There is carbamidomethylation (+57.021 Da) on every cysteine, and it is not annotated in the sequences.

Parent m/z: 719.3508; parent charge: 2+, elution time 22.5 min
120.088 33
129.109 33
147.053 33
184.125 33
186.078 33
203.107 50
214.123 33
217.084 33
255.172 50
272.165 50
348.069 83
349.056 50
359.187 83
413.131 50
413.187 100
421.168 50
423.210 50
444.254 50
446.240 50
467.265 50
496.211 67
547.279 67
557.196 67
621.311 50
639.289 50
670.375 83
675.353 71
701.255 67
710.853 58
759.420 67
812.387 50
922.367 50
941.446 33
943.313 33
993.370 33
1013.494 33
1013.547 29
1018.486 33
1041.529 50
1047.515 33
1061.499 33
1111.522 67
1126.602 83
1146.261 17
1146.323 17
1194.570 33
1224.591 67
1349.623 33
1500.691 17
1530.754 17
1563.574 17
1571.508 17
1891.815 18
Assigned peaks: 359.187 is y3, 547.279 is y5, 759.420 is y7, 1111.522 is y10, 1224.591 is y11, 214.123 is b2, 1013.547 is y10-H3PO4, 1126.602 is y11-H3PO4, 1061.499 is b10-H2O, 670.375 is parent-H3PO4++, 710.853 is parent-NH3++
Putative peptide: VNIS[+79.9663]QGLVSTPDK
Probability correct: 90%
Not ruled out: nothing close
Molecular formula: C58H101N16O24P
Theoretical neutral mass: 1436.6912 Da
Precursor error: -2.9 ppm
Matched intensity: 27%
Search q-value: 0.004
Observed mass: 1436.687 Da

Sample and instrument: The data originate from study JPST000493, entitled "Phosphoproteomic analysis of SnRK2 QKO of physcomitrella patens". Conditions of this sample: organism: Physcomitrella patens. The proteins had been digested by trypsin. For these measurements the instrument was TripleTOF 5600.